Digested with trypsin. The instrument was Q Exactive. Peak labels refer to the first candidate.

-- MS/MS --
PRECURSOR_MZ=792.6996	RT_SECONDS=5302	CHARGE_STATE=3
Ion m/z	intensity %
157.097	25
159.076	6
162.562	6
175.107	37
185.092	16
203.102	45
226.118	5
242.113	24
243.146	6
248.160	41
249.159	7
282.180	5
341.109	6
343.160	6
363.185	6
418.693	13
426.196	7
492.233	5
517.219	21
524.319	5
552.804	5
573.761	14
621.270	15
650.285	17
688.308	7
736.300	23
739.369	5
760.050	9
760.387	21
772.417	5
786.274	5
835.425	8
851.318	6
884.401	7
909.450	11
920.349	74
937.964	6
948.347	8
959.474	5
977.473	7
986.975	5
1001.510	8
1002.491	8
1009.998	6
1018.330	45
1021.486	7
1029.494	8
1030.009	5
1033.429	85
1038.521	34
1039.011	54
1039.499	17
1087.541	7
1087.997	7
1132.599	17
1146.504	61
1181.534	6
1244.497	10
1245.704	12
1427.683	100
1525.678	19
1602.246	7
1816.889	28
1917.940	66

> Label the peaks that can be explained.
248.160 is y2 +TK, 363.185 is y3 +D, 492.233 is y4 +E, 621.270 is y5 +E, 736.300 is y6 +D, 851.318 is y7 +D, 1018.330 is y8 +S(+79.97), 1244.497 is y10 +LL, 1525.678 is y13 +PAL, 884.401 is y15 2+ +NK, 203.102 is b2 +TT, 1132.599 is b11, 1245.704 is b12 +L, 920.349 is y8-H3PO4, 1033.429 is y9-H3PO4, 517.219 is y9-H3PO4 2+, 1146.504 is y10-H3PO4, 573.761 is y10-H3PO4 2+, 1427.683 is y13-H3PO4, 835.425 is y15-H3PO4 2+, 1816.889 is y16-H3PO4, 1917.940 is y17-H3PO4, 959.474 is y17-H3PO4 2+, 1009.998 is y18-H3PO4 2+, 1038.521 is y19-H3PO4 2+, 185.092 is b2-H2O, 242.113 is b3-H2O, 343.160 is b4-H2O, 1001.510 is b10-H2O, 1002.491 is b10-NH3, 175.107 is a2, 760.050 is p-H3PO4 3+, 159.076 is int. TG, 243.146 is int. NK, 282.180 is int. PAL, 760.387 is p-H3PO4 3+ iso1

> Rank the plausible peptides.
TTGTTFNKPALLLS(+79.97)DDEEDTK (99%)

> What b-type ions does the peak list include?
b2, b11 and b12.

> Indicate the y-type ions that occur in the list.
y2, y3, y4, y5, y6, y7, y8, y10, y13 and y15.

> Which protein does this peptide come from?
Eukaryotic translation initiation factor 3 subunit C (eif3c, A0A6P6L348, Carassius auratus), residues 26 to 46.

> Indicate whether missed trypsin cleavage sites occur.
No site was missed.